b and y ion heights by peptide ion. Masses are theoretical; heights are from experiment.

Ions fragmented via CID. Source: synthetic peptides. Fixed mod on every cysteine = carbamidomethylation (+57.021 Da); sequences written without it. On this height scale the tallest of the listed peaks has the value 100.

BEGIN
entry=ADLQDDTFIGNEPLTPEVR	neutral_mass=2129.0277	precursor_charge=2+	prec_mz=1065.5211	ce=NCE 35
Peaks
811.467; 100 y_7
1111.574; 90 y_10
500.283; 83 y_4
1319.575; 50 b_12
1630.760; 42 b_15
1019.468; 38 b_9
1224.658; 28 y_11
601.330; 25 y_5
940.510; 19 y_8
906.384; 16 b_8
1529.712; 11 b_14
1371.727; 11 y_12
1190.532; 8 b_11
1054.553; 7 y_9
972.489; 6 y_17^2
1472.774; 5 y_13
1587.801; 5 y_14
759.316; 4 b_7
1955.923; 4 b_18
1702.828; 3 y_15
658.268; 3 b_6
915.947; 3 y_16^2
714.414; 2 y_6
794.404; 2 y_14^2
1076.490; 2 b_10
543.241; 1 b_5
1856.855; 1 b_17
403.230; 1 y_3
428.214; 1 b_4
1416.628; 1 b_13
1727.812; 1 b_16
556.291; 1 y_10^2
612.833; 1 y_11^2
1830.887; 1 y_16
686.367; 1 y_12^2
END

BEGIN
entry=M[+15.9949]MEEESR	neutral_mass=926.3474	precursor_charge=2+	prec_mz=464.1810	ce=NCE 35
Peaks
649.279; 100 y_5
520.236; 59 y_4
262.151; 50 y_2
279.083; 34 b_2
408.126; 29 b_3
390.663; 29 y_6^2
391.194; 29 y_3
666.211; 25 b_5
175.119; 21 y_1
537.168; 17 b_4
780.319; 16 y_6
325.143; 8 y_5^2
753.243; 5 b_6
END

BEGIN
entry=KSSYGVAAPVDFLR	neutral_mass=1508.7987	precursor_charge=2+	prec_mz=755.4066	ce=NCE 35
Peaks
888.494; 100 y_8
746.420; 94 y_6
817.457; 50 y_7
1044.584; 41 y_10
435.271; 34 y_3
1075.542; 31 b_11
622.320; 25 b_6
1381.711; 23 y_13
987.562; 18 y_9
693.357; 18 b_7
1294.679; 16 y_12
764.394; 12 b_8
1207.647; 12 y_11
604.327; 9 y_11^2
466.230; 5 b_4
1335.694; 4 b_13
550.298; 3 y_4
960.515; 3 b_10
303.166; 3 b_3
523.251; 3 b_5
494.285; 3 y_9^2
431.227; 2 b_9^2
691.359; 2 y_13^2
1222.610; 2 b_12
649.367; 2 y_5
611.809; 1 b_12^2
538.275; 1 b_11^2
216.134; 1 b_2
288.203; 1 y_2
861.446; 1 b_9
409.232; 1 y_7^2
347.182; 1 b_7^2
END

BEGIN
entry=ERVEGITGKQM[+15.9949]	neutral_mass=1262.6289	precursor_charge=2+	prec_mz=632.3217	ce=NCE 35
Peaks
970.532; 100 b_9
549.799; 92 b_10^2
684.367; 46 b_6
567.800; 36 y_10^2
514.262; 33 b_4
580.276; 32 y_5
785.415; 26 b_7
750.381; 23 y_7
842.437; 21 b_8
479.228; 18 y_4
294.112; 14 y_2
485.769; 10 b_9^2
1098.590; 9 b_10
422.207; 7 y_3
571.283; 6 b_5
978.492; 6 y_9
286.145; 6 b_5^2
286.151; 6 b_2
385.219; 4 b_3
879.424; 3 y_8
693.360; 2 y_6
489.750; 1 y_9^2
393.211; 1 b_7^2
440.216; 1 y_8^2
375.694; 1 y_7^2
347.184; 1 y_6^2
END

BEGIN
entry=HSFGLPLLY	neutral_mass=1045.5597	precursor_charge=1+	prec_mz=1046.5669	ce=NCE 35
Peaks
865.493; 100 b_8
542.272; 61 b_5
752.409; 27 b_7
505.302; 20 y_4
822.476; 11 y_7
639.325; 6 b_6
909.508; 4 y_8
429.188; 3 b_4
618.386; 3 y_5
372.167; 2 b_3
675.408; 2 y_6
408.249; 1 y_3
295.165; 1 y_2
END